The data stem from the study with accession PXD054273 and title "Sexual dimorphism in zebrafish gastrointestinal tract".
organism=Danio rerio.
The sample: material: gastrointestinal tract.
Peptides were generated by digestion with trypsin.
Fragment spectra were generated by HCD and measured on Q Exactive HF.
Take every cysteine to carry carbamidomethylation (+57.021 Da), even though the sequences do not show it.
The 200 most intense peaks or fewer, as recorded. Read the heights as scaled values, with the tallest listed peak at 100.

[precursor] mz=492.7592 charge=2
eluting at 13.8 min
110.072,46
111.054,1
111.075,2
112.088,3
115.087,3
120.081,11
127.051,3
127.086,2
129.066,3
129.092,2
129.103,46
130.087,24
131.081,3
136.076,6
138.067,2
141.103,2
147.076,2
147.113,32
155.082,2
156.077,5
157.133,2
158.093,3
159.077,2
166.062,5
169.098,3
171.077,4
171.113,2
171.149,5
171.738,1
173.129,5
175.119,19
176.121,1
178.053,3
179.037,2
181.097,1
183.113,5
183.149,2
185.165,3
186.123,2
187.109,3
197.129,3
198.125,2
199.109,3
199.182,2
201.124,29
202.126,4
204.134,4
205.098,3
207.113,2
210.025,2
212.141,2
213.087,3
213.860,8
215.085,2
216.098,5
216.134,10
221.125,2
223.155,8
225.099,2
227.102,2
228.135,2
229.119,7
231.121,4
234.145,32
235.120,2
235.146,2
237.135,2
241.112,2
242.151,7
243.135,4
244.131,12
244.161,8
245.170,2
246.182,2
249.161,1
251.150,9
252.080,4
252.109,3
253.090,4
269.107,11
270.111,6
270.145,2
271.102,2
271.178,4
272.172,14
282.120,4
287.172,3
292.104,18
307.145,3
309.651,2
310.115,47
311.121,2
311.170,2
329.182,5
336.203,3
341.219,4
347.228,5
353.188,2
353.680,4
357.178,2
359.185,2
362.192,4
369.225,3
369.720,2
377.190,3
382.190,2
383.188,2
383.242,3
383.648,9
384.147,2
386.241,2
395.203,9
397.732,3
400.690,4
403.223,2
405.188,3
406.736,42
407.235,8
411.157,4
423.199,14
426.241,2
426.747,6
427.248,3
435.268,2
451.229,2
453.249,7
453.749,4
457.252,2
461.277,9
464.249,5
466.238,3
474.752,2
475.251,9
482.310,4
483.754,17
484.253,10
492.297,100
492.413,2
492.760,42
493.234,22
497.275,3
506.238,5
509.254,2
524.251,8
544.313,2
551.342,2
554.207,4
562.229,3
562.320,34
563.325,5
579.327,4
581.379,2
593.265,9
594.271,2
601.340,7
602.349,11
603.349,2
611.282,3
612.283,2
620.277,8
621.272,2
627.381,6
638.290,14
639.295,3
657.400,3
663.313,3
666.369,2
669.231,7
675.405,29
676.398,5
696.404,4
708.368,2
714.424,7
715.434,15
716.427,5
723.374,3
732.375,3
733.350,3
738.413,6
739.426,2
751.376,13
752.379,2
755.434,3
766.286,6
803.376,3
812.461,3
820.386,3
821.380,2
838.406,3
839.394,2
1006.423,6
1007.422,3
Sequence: GDHITNLSK, 0.99
Chemical formula: C41H69N13O15
Mass error: +0.2 ppm
Matched intensity: 50%
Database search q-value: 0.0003
Observed mass: 983.504 Da
Peptide ends: one end was not made by the enzyme
Residues whose order the peaks leave open: none
What each peak is: 110.072 -> imm H | 111.075 -> imm H iso1 | 129.103 -> y1-H2O | 130.087 -> y1-NH3 | 147.113 -> y1 | 173.129 -> LS-CO internal | 183.113 -> LS-H2O internal | 201.124 -> LS internal | 202.126 -> LS internal iso1 | 216.098 -> TN internal | 216.134 -> y2-H2O | 223.155 -> HI-CO internal | 228.135 -> NL internal | 234.145 -> y2 | 235.146 -> y2 iso1 | 251.150 -> HI internal | 282.120 -> a3 | 292.104 -> b3-H2O | 310.115 -> b3 | 311.121 -> b3 iso1 | 311.170 -> ITN-H2O internal | 329.182 -> ITN internal | 347.228 -> y3 | 395.203 -> a4 | 397.732 -> y7-H2O++ | 405.188 -> b4-H2O | 406.736 -> y7++ | 407.235 -> y7++ iso1 | 423.199 -> b4 | 461.277 -> y4 | 464.249 -> y8++ | 466.238 -> HITN internal | 483.754 -> precursor-H2O++ | 484.253 -> precursor-H2O++ iso1 | 492.760 -> precursor++ | 506.238 -> b5-H2O | 524.251 -> b5 | 544.313 -> y5-H2O | 562.320 -> y5 | 563.325 -> y5 iso1 | 620.277 -> b6-H2O | 638.290 -> b6 | 639.295 -> b6 iso1 | 657.400 -> y6-H2O | 675.405 -> y6 | 751.376 -> b7 | 752.379 -> b7 iso1 | 812.461 -> y7 | 838.406 -> b8